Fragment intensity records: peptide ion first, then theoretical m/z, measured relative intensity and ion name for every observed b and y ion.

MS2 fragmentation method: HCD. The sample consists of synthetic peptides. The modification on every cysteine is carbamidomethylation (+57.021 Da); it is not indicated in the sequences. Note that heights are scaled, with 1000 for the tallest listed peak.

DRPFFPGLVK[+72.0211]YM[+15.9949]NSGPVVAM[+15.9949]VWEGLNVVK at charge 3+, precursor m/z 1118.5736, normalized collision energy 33
-----
147.113|340 "y1"
173.128|276 "y3²⁺"
246.181|260 "y2"
272.135|246 "b2"
459.293|305 "y4"
516.257|177 "b4"
572.377|88 "y5"
615.338|139 "b10²⁺"
629.398|574 "y6"
663.325|917 "b5"
730.403|119 "y13²⁺"
758.441|406 "y7"
817.399|257 "b7"
930.483|440 "b8"
944.520|725 "y8"
1029.552|1000 "b9"
1043.588|394 "y9"
1190.624|235 "y10"
1229.668|663 "b10"
1261.661|573 "y11"
1360.729|302 "y12"
1392.731|353 "b11"
1539.766|172 "b12"
1556.850|183 "y14"
1613.872|219 "y15"
1740.841|103 "b14"
1797.863|158 "b15"
-----

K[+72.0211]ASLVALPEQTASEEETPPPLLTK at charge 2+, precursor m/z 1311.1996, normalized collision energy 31
-----
147.113|80 "y1"
248.160|84 "y2"
272.160|217 "b2"
359.193|313 "b3"
361.245|34 "y3"
472.277|239 "b4"
571.345|348 "b5"
642.382|312 "b6"
668.434|334 "y6"
755.466|340 "b7"
765.487|1000 "y7"
852.519|11 "b8"
866.535|104 "y8"
933.970|50 "y17²⁺"
981.562|8 "b9"
990.512|16 "y18²⁺"
995.577|21 "y9"
1124.620|33 "y10"
1340.694|78 "y12"
1368.737|19 "b13"
1512.779|17 "y14"
1640.838|8 "y15"
1866.933|681 "y17"
1980.017|35 "y18"
-----

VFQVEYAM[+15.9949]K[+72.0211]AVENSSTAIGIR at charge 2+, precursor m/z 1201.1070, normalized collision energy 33
-----
175.119|546 "y1"
247.144|200 "b2"
345.224|699 "y3"
375.203|734 "b3"
458.309|141 "y4"
474.271|149 "b4"
529.346|167 "y5"
717.425|211 "y7"
766.377|158 "b6"
804.457|204 "y8"
918.500|527 "y9"
1047.543|601 "y10"
1146.611|870 "y11"
1184.566|502 "b9"
1217.648|1000 "y12"
1417.765|452 "y13"
1635.837|194 "y15"
-----

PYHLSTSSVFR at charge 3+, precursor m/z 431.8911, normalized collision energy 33
-----
175.119|1000 "y1"
199.595|53 "b3²⁺"
299.653|272 "b5²⁺"
322.187|673 "y2"
398.182|971 "b3"
421.256|499 "y3"
508.288|913 "y4"
511.266|174 "b4"
595.320|819 "y5"
598.298|98 "b5"
696.367|224 "y6"
783.400|248 "y7"
896.484|85 "y8"
-----

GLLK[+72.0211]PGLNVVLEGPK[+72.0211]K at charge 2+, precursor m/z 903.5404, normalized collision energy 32
-----
147.113|161 "y1"
171.113|92 "b2"
284.197|235 "b3"
347.229|12 "y2"
444.282|43 "y3"
484.313|87 "b4"
501.303|219 "y4"
532.329|30 "b10²⁺"
630.346|78 "y5"
661.888|266 "y12²⁺"
730.430|8 "b14²⁺"
743.430|129 "y6"
761.946|170 "y13²⁺"
842.498|83 "y7"
941.567|66 "y8"
1055.609|25 "y9"
1225.715|4 "y11"
1322.768|1000 "y12"
1522.884|14 "y13"
-----

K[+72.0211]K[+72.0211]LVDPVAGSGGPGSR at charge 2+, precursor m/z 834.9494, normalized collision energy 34
-----
175.119|78 "y1"
401.239|481 "b2"
416.225|25 "y4"
514.324|387 "b3"
613.392|66 "b4"
674.322|89 "y8"
728.419|71 "b5"
745.359|106 "y9"
844.427|33 "y10"
941.480|1000 "y11"
1056.507|370 "y12"
1155.575|271 "y13"
1268.659|279 "y14"
1468.775|21 "y15"
-----

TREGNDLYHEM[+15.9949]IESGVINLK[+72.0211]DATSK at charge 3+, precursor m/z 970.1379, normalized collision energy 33
-----
147.113|544 "y1"
234.145|440 "y2"
335.193|277 "y3"
361.190|92 "y6²⁺"
406.230|420 "y4"
521.257|447 "y5"
543.752|434 "b9²⁺"
608.273|1000 "b10²⁺"
673.290|689 "b6"
681.791|899 "b11²⁺"
721.373|440 "y6"
738.333|211 "b12²⁺"
786.374|353 "b7"
834.457|137 "y7"
874.881|331 "b15²⁺"
924.415|261 "b16²⁺"
948.500|566 "y8"
949.437|954 "b8"
1061.584|387 "y9"
1086.496|350 "b9"
1160.652|103 "y10"
1215.539|215 "b10"
1217.674|223 "y11"
1304.706|386 "y12"
1433.748|135 "y13"
1546.832|106 "y14"
-----

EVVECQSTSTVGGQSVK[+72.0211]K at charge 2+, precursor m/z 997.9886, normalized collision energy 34
-----
147.113|153 "y1"
229.118|1000 "b2"
328.187|269 "b3"
347.229|802 "y2"
446.297|125 "y3"
533.329|463 "y4"
718.409|172 "y6"
775.431|932 "y7"
874.499|368 "y8"
975.547|257 "y9"
1062.579|542 "y10"
1163.627|332 "y11"
1250.659|396 "y12"
1378.717|204 "y13"
-----